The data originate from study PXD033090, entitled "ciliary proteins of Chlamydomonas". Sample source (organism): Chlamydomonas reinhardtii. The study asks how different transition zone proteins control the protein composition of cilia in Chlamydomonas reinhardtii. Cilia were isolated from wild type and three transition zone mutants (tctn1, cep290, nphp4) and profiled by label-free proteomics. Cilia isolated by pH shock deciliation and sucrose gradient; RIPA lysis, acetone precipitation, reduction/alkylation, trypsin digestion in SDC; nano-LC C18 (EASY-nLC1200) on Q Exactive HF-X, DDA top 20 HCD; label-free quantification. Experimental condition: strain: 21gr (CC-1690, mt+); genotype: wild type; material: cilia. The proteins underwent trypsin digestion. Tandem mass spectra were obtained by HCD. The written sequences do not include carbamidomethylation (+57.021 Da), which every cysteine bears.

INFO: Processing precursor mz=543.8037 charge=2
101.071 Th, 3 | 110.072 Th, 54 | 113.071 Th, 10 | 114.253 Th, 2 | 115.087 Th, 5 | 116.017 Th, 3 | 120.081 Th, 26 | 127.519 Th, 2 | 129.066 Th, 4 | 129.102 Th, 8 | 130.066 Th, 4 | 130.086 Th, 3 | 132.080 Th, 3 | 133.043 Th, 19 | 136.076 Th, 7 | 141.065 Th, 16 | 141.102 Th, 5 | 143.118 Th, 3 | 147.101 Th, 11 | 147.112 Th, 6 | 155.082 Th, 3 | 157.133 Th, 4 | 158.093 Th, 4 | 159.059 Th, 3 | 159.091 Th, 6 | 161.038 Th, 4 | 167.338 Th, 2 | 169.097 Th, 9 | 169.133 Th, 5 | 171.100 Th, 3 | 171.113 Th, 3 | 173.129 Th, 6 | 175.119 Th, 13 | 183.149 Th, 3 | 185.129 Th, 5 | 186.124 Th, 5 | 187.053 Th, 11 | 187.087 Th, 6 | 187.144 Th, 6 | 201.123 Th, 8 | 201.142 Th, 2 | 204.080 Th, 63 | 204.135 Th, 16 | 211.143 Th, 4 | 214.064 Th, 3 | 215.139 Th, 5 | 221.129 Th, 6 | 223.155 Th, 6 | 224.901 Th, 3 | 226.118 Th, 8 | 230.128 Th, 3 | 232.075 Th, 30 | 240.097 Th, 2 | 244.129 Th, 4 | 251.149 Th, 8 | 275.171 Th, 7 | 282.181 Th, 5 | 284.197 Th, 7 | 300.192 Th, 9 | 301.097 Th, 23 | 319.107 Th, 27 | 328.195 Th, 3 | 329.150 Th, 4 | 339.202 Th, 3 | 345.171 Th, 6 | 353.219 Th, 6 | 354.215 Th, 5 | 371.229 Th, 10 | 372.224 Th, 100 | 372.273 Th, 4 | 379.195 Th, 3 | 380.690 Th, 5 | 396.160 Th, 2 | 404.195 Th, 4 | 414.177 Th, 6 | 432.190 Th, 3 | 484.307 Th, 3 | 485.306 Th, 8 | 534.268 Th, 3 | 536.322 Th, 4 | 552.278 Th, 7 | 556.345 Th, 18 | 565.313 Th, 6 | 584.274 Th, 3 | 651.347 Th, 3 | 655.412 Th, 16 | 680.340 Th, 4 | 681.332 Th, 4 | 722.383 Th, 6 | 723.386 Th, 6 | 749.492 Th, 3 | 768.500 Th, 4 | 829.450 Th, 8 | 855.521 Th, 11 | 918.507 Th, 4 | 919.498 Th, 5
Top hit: CASLVALPAGK (prob. 0.99)
Mods: only the fixed ones
Molecular formula: C47H83N13O14S
Precursor mass error: +2.3 ppm
Share of listed intensity explained: 59%
Cleavages seen: 9 of 10
Specificity: one end was not made by the enzyme
Order taken from the database: C1-A2
Fragment matches: 101.07 int. AG-CO; 129.07 int. AG; 129.10 y1-H2O; 130.09 y1-NH3; 133.04 a1; 141.10 int. PA-CO; 143.12 int. VA-CO; 147.11 y1; 157.13 int. AL-CO; 169.10 int. PA; 171.11 int. VA; 173.13 int. SL-CO; 183.15 int. LP-CO; 185.13 int. AL; 186.12 y2-H2O; 201.12 int. SL; 204.08 a2; 204.14 y2; 211.14 int. LP; 214.06 b2-H2O; 226.12 int. PAG; 232.08 b2; 275.17 y3; 282.18 int. ALP; 284.20 int. LVA; 300.19 int. SLV; 301.10 b3-H2O; 319.11 b3; 339.20 int. LPAG; 353.22 int. ALPA; 354.22 y4-H2O; 371.23 int. ASLV; 372.22 y4; 404.20 a4; 414.18 b4-H2O; 432.19 b4; 485.31 y5; 556.35 y6; 655.41 y7; 768.50 y8; 855.52 y9